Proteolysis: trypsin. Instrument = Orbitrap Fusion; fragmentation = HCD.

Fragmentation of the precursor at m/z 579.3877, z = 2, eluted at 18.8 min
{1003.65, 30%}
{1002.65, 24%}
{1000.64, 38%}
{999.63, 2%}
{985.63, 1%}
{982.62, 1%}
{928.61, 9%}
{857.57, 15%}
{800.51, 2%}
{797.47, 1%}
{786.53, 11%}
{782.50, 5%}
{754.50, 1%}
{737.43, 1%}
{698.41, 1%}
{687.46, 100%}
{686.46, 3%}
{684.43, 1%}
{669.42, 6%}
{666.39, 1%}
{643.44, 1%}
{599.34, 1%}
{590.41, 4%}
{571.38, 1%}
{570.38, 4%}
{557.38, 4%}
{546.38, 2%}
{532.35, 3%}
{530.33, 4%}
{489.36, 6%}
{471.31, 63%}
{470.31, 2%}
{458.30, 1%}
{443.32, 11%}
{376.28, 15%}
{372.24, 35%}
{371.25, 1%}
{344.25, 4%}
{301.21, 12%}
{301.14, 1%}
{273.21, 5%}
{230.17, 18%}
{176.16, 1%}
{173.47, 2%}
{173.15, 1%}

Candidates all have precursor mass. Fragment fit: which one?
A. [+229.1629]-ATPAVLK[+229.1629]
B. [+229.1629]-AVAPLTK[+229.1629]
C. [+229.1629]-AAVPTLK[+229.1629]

(C)

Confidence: 99%
Assignments:
cleaved tag	230.17
a1	273.21
b1	301.21
a2	344.25
b2	372.24
y1	376.28
a3	443.32
b3	471.31
y2	489.36
precursor-H2O²⁺	570.38
y3	590.41
y4	687.46
a6	754.50
b6	782.50
y5	786.53
y6	857.57